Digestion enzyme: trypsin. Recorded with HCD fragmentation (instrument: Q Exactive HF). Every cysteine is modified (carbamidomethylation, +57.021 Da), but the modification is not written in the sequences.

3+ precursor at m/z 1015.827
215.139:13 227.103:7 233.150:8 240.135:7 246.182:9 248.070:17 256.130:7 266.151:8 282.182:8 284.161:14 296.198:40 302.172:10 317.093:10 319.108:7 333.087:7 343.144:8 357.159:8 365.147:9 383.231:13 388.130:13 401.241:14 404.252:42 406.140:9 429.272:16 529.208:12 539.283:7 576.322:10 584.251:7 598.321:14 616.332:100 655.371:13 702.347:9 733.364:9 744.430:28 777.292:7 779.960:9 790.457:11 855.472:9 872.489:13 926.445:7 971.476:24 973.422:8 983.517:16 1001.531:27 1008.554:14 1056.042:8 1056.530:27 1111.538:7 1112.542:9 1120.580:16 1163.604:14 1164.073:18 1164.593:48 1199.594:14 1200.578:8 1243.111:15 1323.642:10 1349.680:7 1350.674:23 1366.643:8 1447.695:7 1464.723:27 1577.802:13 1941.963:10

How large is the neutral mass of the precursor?
(m/z − 1.00728) × 3 = 3044.459 Da.

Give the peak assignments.
246.182 = y2 +VK, 404.252 = y4 +GT, 616.332 = y6 +PD, 744.430 = y7 +K, 872.489 = y8 +Q, 1001.531 = y9 +Q[Deamidated], 1164.593 = y10 +Y, 1350.674 = y11 +W, 1464.723 = y12 +N, 1577.802 = y13 +L, 971.476 = y16^2 +SNY, 1056.530 = y18^2 +GI, 1164.073 = y20^2 +SQ, 1199.594 = y21^2 +A, 1243.111 = y22^2 +S, 1366.643 = y24^2 +SC, 401.241 = b4, 598.321 = y6-H2O, 983.517 = y9-H2O, 1447.695 = y12-NH3, 296.198 = b3-H2O, 383.231 = b4-H2O, 215.139 = internal-TI, 248.070 = internal-SC, 284.161 = internal-TIS-H2O, 302.172 = internal-TIS, 319.108 = internal-CSA, 365.147 = internal-SNY, 406.140 = internal-SCSA

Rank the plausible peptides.
VTISCSASQGISNYLNWYQ[Deamidated]QKPDGTVK (near certain, 98%)